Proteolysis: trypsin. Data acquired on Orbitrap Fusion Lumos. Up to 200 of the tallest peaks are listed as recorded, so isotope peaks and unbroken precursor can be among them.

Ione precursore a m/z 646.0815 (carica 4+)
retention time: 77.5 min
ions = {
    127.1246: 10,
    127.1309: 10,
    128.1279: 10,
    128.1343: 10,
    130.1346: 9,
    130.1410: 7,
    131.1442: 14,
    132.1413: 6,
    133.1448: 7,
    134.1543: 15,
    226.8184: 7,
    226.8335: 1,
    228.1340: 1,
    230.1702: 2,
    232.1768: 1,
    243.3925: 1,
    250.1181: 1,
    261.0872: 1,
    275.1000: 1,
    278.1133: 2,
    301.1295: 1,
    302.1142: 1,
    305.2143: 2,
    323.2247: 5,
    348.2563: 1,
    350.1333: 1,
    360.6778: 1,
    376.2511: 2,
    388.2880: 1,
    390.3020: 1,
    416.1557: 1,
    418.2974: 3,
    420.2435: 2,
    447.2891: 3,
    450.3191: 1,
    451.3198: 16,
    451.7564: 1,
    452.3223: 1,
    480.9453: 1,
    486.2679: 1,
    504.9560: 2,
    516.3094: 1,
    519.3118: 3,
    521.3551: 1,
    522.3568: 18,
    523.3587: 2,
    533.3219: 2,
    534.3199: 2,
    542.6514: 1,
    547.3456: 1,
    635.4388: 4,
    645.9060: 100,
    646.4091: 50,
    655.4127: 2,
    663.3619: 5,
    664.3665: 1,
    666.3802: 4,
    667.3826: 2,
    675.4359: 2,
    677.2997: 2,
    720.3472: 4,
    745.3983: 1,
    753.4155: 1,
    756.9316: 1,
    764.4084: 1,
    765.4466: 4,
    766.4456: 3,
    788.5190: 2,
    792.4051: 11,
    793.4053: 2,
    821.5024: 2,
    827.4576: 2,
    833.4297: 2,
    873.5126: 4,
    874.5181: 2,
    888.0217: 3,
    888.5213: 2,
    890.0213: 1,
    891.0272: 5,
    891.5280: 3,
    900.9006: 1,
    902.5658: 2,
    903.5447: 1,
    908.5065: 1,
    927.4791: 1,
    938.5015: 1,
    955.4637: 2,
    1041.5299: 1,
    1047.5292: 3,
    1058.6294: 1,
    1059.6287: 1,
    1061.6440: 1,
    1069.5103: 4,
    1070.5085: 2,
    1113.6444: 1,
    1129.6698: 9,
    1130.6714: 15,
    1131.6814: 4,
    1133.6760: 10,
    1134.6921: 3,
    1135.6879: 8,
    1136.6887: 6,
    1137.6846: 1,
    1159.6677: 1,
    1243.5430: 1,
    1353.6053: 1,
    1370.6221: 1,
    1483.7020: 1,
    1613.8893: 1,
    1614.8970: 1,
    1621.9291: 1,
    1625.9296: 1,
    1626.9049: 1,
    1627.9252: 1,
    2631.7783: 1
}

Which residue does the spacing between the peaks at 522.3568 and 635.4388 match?
The spacing of 113.0820 matches leucine or isoleucine (L/I), whose residue mass is 113.0841.

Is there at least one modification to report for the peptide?
Yep: a TMTpro tag on the N-terminus and a TMTpro tag on K17.

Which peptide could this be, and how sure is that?
(tmtpro)-AASEEYNWDLNYGEIAK(tmtpro)
Probability correct: 99%

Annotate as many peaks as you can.
| m/z | ion |
|---|---|
| 522.3568 | y2 |
| 451.3198 | y1 |
| 134.1543 | tag reporter |
| 131.1442 | tag reporter |
| 792.4051 | b5 |
| 128.1279 | tag reporter |
| 127.1246 | tag reporter |
| 128.1343 | tag reporter |
| 127.1309 | tag reporter |
| 130.1346 | tag reporter |
| 130.1410 | tag reporter |
| 133.1448 | tag reporter |
| 132.1413 | tag reporter |
| 663.3619 | b4 |
| 635.4388 | y3 |
| 1069.5103 | b7 |
| 447.2891 | b2 |
| 305.2143 | whole tag |
| 534.3199 | b3 |
| 955.4637 | b6 |
| 523.3587 | y2 M+1 |
| 793.4053 | b5 M+1 |
| 376.2511 | b1 |
| 821.5024 | y5 |
| 1070.5085 | b7 M+1 |
| 516.3094 | b3-H2O |
| 452.3223 | y1 M+1 |
| 1370.6221 | b9 |
| 416.1557 | int NWD |
| 764.4084 | a5 |
| 664.3665 | b4 M+1 |
| 350.1333 | int YGE |
| 348.2563 | a1 |
| 1483.7020 | b10 |
| 927.4791 | a6 |

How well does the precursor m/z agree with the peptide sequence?
The calculated value is m/z 646.0821, and the resulting error is -0.9 ppm.

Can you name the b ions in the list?
b1, b2, b3, b4, b5, b6, b7, b9 and b10.

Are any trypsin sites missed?
No.